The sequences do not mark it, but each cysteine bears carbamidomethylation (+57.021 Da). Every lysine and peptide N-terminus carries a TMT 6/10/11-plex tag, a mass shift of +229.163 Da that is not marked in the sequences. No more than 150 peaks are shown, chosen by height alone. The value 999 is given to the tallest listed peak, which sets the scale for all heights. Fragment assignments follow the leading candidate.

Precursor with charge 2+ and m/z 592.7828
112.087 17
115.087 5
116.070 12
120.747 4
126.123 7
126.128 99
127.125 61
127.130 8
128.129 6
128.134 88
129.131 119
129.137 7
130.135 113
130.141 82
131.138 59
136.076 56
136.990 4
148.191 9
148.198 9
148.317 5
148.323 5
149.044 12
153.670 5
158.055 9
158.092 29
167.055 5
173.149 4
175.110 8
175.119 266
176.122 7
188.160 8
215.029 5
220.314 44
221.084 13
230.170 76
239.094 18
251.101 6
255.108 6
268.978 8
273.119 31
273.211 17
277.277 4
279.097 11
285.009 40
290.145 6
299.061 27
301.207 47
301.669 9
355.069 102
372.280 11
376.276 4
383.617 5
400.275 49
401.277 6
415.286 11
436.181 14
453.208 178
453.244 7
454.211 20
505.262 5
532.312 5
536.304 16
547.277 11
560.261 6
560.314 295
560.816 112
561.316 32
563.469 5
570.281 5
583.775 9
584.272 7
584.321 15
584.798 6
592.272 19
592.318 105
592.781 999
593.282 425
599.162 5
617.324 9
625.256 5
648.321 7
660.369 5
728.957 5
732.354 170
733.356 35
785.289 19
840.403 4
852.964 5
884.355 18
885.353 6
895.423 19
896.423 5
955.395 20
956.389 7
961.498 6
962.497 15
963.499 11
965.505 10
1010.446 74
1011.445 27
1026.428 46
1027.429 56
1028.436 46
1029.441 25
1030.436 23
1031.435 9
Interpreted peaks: 175.119: y1 | 290.145: y2 | 453.208: y3 | 625.256: y5 | 785.289: y6 | 884.355: y7 | 301.207: b1 | 400.275: b2 | 617.324: b4 | 732.354: b5 | 895.423: b6 | 1010.446: b7 | 158.092: y1-NH3 | 273.119: y2-NH3 | 436.181: y3-NH3 | 273.211: a1 | 372.280: a2 | 532.312: a3 | 583.775: prec-H2O²⁺ | 592.781: prec²⁺ | 251.101: int(DY-CO) | 279.097: int(DY) | 112.087: imm. R-NH3 | 136.076: imm. Y | 230.170: intact tag | 126.123: reporter ion | 126.128: reporter ion | 127.125: reporter ion | 127.130: reporter ion | 128.129: reporter ion | 128.134: reporter ion | 129.131: reporter ion | 129.137: reporter ion | 130.135: reporter ion | 130.141: reporter ion | 131.138: reporter ion | 176.122: y1 isotope | 401.277: b2 isotope | 454.211: y3 isotope | 584.272: prec-H2O²⁺ isotope | 593.282: prec²⁺ isotope | 733.356: b5 isotope | 885.353: y7 isotope | 896.423: b6 isotope | 1011.445: b7 isotope
Peptide call: AVCGDYDR
Certainty: near certain
Alternatives: none close
Modified residues: only the fixed ones
Chemical formula: C46[13C]4H78N13[15N]O17S
Calculated monoisotopic mass: 1183.5495 Da
Intensity explained: 71%
Cleavages seen: 7 of 7
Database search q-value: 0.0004
Stretches of unproven order: none

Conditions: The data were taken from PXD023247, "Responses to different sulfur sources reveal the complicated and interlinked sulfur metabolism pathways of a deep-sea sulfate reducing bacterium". Sample species: Oceanidesulfovibrio marinus. Experimental condition: run type: fraction series; strain: CS1; material: cells. The proteins were cleaved with trypsin. Setup: Q Exactive Plus, HCD.